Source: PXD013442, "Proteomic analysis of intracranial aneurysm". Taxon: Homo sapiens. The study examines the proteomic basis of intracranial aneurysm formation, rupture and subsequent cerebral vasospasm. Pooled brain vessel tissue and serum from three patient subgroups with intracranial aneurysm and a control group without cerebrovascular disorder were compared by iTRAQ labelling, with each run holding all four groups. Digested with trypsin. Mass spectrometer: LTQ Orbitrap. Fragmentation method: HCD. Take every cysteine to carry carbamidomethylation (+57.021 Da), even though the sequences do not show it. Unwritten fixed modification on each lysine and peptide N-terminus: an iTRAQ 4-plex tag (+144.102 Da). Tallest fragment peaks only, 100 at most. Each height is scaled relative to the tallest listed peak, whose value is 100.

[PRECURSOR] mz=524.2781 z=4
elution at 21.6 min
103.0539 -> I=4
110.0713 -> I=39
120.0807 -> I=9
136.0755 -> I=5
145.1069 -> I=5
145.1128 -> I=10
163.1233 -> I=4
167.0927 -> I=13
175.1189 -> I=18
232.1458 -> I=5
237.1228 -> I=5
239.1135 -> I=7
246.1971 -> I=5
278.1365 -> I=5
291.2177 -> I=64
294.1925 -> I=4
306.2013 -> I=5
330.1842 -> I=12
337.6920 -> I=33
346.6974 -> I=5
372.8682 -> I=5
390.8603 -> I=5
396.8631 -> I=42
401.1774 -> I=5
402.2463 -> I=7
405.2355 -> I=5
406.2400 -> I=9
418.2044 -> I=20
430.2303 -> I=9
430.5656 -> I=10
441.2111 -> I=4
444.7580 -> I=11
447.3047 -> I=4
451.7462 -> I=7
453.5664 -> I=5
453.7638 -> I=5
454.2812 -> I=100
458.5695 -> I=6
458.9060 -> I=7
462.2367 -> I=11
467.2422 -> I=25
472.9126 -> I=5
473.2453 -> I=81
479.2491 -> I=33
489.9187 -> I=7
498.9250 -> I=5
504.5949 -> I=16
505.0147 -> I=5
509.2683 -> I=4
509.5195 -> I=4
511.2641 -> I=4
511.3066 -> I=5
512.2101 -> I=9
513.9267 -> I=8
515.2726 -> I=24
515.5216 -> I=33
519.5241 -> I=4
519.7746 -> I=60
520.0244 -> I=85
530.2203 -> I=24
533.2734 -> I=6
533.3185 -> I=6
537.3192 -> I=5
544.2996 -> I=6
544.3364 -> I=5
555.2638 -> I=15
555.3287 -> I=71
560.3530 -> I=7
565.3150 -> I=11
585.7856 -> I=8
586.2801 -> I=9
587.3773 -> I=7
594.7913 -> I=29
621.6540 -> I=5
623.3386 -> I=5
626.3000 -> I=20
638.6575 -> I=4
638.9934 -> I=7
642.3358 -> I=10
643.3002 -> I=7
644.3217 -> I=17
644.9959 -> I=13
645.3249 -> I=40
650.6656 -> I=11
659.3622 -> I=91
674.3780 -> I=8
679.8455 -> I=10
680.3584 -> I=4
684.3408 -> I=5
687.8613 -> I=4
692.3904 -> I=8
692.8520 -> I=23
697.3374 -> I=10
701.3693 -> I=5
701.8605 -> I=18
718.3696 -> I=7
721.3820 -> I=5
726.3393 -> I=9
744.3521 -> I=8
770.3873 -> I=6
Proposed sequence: SVGRDEREDITHTYK
How sure: confident
Modifications: only the fixed ones | Elemental formula: C83[13C]6H144N26[15N]2O30 | Calculated mass: 2093.0745 Da | Backbone bonds with an ion: 8 of 14 | Protein match: Protein-glutamine gamma-glutamyltransferase 2 (TGM2, P21980) | Species: Homo sapiens | Order not fixed by the main ion series: V2-R4, E6-D9, I10-T11
Annotation: imm(H) at 110.0713; imm(Y) at 136.0755; b1 at 232.1458; internal-TH at 239.1135; y1 at 291.2177; b5(2+) at 330.1842; y4-H2O(2+) at 337.6920; y4(2+) at 346.6974; b9(3+) at 396.8631; internal-RDE at 401.1774; y6-H2O(2+) at 444.7580; y6(2+) at 453.7638; y2 at 454.2812; y10(3+) at 479.2491; b12(3+) at 513.9267; precursor-H2O(4+) at 519.7746; precursor-NH3(4+) at 520.0244; internal-DERE at 530.2203; y3-H2O at 537.3192; b4 at 544.3364; y3 at 555.3287; b9-H2O(2+) at 585.7856; b9-NH3(2+) at 586.2801; b9(2+) at 594.7913; y14(3+) at 621.6540; b5-NH3 at 642.3358; b5 at 659.3622; y4-H2O at 674.3780; y4 at 692.3904; b11-H2O(2+) at 692.8520; b11(2+) at 701.8605; y10(2+) at 718.3696; b12(2+) at 770.3873